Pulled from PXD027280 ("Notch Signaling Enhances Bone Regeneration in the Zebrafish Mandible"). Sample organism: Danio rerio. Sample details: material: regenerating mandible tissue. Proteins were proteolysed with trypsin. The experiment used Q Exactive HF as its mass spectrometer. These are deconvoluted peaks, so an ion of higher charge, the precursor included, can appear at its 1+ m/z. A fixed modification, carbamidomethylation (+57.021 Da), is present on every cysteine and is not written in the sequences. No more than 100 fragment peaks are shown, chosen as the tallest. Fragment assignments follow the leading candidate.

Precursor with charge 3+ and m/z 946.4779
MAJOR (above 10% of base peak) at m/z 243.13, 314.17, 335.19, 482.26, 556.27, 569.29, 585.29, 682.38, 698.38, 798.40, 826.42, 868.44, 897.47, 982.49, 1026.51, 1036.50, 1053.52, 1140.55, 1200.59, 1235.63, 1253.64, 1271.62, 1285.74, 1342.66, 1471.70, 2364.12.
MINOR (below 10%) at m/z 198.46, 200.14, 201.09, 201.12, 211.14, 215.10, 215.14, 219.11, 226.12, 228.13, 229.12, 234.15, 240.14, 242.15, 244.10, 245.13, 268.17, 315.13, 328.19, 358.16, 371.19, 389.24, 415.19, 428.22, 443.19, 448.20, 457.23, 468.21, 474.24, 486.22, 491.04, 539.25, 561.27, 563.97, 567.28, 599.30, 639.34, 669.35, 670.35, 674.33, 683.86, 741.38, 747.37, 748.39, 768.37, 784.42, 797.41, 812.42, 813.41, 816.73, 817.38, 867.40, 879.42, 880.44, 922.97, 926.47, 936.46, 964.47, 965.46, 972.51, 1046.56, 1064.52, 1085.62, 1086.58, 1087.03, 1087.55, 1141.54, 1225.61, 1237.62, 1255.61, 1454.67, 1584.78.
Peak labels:
| m/z | ion |
|---|---|
| 1253.64 | b11 |
| 1200.59 | y11 |
| 1053.52 | y10 |
| 982.49 | y9 |
| 868.44 | y8 |
| 1271.62 | y12 |
| 698.38 | b6 |
| 1140.55 | b10 |
| 569.29 | y5 |
| 1342.66 | y13 |
| 826.42 | b7 |
| 682.38 | y6 |
| 585.29 | b5 |
| 897.47 | b8 |
| 1235.63 | b11-18 |
| 1036.50 | y10-17 |
| 335.19 | y3 |
| 482.26 | y4 |
| 243.13 | int. LE |
| 1026.51 | b9 |
| 1471.70 | y14 |
| 314.17 | int. IEA |
| 457.23 | b4 |
| 965.46 | y9-17 |
| 234.15 | y2 |
| 371.19 | int. LEQ |
| 328.19 | b3 |
| 1255.61 | y23(2+) |
| 201.09 | int. AE |
| 486.22 | int. DLEQ |
| 201.12 | int. LS |
| 215.14 | int. LE-28 |
| 242.15 | int. QI |
| 964.47 | y9-18 |
| 1584.78 | y15 |
| 219.11 | int. AF |
| 315.13 | int. AEN |
| 215.10 | b2 |
| 358.16 | int. DLE |
| 229.12 | int. DL |
| 880.44 | b8-17 |
| 1454.67 | y14-17 |
| 228.13 | int. NI |
| 567.28 | b5-18 |
| 200.14 | int. NI-28 |
| 244.10 | int. EN |
| 443.19 | int. QAEN |
| 428.22 | int. AENI |
First choice: VDLEQIQAENIIEAAFANGELSFTSK
Assignment confidence: 99%
Not ruled out: none found
PTMs: none
Error: -0.4 ppm
Backbone bonds with an ion: 22 of 25
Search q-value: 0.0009
Protein: Apolipoprotein Bb, tandem duplicate 1 isoform X1 (apobb.1, A0A8M2B7H0)
Protein positions: 1464-1489
Organism: Danio rerio
Neutral mass: 2836.412 Da
Residues the ladder does not order: V1-D2, G19-E20, S25-K26